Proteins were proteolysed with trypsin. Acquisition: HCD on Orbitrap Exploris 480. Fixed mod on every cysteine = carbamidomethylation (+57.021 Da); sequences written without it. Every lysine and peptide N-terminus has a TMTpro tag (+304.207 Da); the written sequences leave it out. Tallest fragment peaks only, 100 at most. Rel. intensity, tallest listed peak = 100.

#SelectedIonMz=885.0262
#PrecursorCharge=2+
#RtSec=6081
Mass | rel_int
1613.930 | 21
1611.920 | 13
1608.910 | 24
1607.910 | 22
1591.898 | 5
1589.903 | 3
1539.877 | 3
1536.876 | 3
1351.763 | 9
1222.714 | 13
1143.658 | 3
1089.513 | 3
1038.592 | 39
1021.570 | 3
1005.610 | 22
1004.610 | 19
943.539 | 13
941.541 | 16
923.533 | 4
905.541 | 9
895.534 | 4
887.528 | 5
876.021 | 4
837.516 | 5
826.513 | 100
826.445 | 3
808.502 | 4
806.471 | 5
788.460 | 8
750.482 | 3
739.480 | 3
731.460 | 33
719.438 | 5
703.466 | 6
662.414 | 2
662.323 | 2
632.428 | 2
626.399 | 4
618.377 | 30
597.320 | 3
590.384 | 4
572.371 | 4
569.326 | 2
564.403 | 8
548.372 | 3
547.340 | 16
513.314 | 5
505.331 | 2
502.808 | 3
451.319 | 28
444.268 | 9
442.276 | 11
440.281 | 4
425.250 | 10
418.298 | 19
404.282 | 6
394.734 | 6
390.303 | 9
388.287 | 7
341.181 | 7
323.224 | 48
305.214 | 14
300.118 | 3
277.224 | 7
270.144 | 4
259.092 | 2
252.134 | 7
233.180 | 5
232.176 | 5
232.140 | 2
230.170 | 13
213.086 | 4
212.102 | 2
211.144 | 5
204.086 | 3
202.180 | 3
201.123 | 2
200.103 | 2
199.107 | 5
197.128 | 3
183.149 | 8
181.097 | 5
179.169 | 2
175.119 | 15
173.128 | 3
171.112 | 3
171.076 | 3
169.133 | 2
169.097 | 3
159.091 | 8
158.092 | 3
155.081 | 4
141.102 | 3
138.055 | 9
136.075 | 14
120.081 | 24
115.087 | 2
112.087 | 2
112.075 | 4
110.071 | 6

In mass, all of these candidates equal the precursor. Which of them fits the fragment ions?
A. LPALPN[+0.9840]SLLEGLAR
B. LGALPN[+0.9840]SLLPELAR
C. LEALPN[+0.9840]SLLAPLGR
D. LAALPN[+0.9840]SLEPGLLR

C (LEALPN[+0.9840]SLLAPLGR).

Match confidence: almost certain
Interpreted peaks: 112.087 imm(R-NH3), 141.102 int AP-CO, 158.092 y1-NH3, 169.097 int AP, 171.112 int LG, 173.128 int SL-CO, 175.119 y1, 183.149 int LP-CO, 201.123 int SL, 211.144 int LP, 213.086 int PN[+0.9840], 232.140 y2, 300.118 int PN[+0.9840]S, 305.214 whole tag, 390.303 a1, 418.298 b1, 425.250 y4-NH3, 442.276 y4, 513.314 y5, 547.340 b2, 590.384 a3, 597.320 int PN[+0.9840]SLLA, 618.377 b3, 626.399 y6, 703.466 a4, 731.460 b4, 739.480 y7, 808.502 y8-H2O, 826.513 y8, 876.021 precursor-H2O++, 923.533 y9-H2O, 941.541 y9, 943.539 b6, 1021.570 y10-NH3, 1038.592 y10, 1143.658 b8, 1222.714 y12, 1351.763 y13